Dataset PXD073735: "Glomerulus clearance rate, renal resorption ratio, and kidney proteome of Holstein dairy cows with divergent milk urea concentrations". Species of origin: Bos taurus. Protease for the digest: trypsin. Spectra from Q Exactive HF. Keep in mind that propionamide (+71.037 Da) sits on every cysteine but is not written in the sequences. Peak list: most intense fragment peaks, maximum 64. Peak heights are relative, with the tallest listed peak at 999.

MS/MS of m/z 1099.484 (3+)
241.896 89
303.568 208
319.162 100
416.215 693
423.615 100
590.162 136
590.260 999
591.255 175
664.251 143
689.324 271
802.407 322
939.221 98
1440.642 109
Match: NYDGDVQSDSVAQGYGSLGM[+15.9949]M[+15.9949]TSVLVCPDGK
Estimated probability: 60%
Not ruled out: nothing close
Observed mass: 3295.430 Da
Peak labels:
- 319.162: y_3
- 416.215: y_4
- 590.260: y_5
- 664.251: b_6
- 689.324: y_6
- 802.407: y_7
- 1440.642: y_13